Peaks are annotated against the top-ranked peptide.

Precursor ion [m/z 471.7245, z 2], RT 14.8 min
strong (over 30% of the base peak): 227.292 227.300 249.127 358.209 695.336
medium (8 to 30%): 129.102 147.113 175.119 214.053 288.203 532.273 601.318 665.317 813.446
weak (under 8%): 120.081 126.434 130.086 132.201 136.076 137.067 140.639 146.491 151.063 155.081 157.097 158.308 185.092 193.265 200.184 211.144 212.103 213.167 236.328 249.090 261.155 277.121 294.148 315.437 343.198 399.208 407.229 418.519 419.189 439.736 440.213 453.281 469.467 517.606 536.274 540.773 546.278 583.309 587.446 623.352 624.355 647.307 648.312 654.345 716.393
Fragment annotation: none
ID: no confident match

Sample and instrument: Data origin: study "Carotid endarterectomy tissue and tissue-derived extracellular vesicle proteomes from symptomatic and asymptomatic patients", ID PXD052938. The specimen is from Homo sapiens. Digest: trypsin. The instrument was Orbitrap Exploris 480, and the fragmentation method was HCD.